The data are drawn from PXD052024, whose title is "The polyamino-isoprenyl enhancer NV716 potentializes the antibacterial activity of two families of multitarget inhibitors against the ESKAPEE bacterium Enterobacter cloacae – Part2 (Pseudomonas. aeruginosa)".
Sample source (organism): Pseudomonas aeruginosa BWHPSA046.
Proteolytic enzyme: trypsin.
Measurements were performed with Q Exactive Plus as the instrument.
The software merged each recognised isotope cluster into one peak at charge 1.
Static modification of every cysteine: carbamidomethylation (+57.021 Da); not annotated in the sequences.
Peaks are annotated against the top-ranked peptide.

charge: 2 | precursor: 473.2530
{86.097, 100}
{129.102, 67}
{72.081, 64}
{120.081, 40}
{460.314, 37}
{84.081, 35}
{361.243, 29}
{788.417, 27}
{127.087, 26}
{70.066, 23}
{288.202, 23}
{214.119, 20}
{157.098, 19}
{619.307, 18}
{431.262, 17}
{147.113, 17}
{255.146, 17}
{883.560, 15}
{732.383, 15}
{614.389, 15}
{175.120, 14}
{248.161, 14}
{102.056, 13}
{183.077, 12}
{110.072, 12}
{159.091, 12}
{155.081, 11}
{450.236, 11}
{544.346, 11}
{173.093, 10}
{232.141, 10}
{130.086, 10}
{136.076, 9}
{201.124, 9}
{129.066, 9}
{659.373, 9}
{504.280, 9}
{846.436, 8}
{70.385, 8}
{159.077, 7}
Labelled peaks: 175.120 y1, 288.202 y2, 504.280 y4, 619.307 y5, 846.436 y7, 214.119 b2, 72.081 immonium V, 86.097 immonium L/I
Sequence: VNIDTDLR [high]
PTMs: none; Precursor mass error: -1.3 ppm; Intensity explained: 31%; Cleavages seen: 6 of 7; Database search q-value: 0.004; Order taken from the database: T5-D6